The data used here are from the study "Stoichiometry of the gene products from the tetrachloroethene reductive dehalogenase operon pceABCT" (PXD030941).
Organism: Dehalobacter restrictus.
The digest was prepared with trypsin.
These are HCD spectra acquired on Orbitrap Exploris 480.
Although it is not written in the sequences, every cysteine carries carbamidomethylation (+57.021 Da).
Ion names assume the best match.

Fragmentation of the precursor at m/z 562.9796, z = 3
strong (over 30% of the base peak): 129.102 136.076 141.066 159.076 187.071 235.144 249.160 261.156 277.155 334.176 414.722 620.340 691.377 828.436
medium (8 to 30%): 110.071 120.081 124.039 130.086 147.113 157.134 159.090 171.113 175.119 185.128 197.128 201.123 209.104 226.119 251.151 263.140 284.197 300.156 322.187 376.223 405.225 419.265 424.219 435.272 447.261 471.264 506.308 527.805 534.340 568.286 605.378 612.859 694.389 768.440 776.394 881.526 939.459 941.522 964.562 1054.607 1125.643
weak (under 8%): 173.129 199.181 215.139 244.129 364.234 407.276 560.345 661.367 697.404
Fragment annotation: imm. H at 110.07, y1-H2O at 129.10, y1-NH3 at 130.09, imm. Y at 136.08, y1 at 147.11, AL-CO internal at 157.13, a2 at 159.08, VA internal at 171.11, AL internal at 185.13, b2 at 187.07, PV internal at 197.13, HA internal at 209.10, YV-CO internal at 235.14, y2-NH3 at 244.13, LY-CO internal at 249.16, IH internal at 251.15, y2 at 261.16, YV internal at 263.14, LY internal at 277.16, VAL internal at 284.20, b3 at 300.16, IHA internal at 322.19, YVA internal at 334.18, LIH internal at 364.23, LYV internal at 376.22, HAPV internal at 405.23, y7++ at 414.72, y3 at 424.22, ALIH internal at 435.27, LYVA internal at 447.26, y8++ at 471.26, y9++ at 527.81, y11++ at 612.86, y5 at 620.34, y6 at 691.38, y12++ at 694.39, y7 at 828.44, y8 at 941.52, y9 at 1054.61, y10 at 1125.64
Sequence: GELYVALIHAPVYNK - 0.99
Chemical formula: C80H123N19O21
Precursor mass error: +1.7 ppm
Matched intensity: 80%
Bond coverage: 12 of 14
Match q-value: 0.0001
Protein: RNA methyltransferase (GQ588_05635, A0A857DFV3)
Species: Dehalobacter restrictus